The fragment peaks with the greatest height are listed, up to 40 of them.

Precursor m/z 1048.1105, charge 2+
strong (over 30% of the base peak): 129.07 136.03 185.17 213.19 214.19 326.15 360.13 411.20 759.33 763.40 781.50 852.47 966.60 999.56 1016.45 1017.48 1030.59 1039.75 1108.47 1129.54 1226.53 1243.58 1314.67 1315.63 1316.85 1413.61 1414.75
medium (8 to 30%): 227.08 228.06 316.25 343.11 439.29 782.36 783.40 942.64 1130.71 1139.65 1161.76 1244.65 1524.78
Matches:
- VILLDKVANLGSLGDQVNVK	confident, 99%
Formula: C93H163N25O29
Calculated monoisotopic mass: 2094.2049 Da
Explained intensity: 71%
Bond coverage: 10 of 19
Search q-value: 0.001
Measured neutral mass: 2094.206 Da
Residues the ladder does not order: V1-I2, D5-K6, G11-L13, G14-V17, N18-K20
Assignments: [(1016.45, "y10"), (1315.63, "y13 iso1"), (1314.67, "y13"), (326.15, "b3"), (213.19, "b2"), (781.50, "b7"), (759.33, "y7"), (1017.48, "y10 iso1"), (129.07, "y1-H2O"), (852.47, "b8"), (360.13, "y3"), (1129.54, "y11"), (763.40, "b7-H2O"), (185.17, "a2"), (1414.75, "y14 iso1"), (1413.61, "y14"), (966.60, "b9"), (1243.58, "y12"), (228.06, "y2-H2O"), (343.11, "y3-NH3"), (439.29, "b4"), (1244.65, "y12 iso1"), (1524.78, "y15-NH3"), (1130.71, "y11 iso1"), (782.36, "b7 iso1")]

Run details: Proteins were cut into peptides with trypsin. The measurements used Orbitrap Fusion as the mass spectrometer and HCD for fragmentation. The fragment scans are low resolution (about ±0.5 m/z).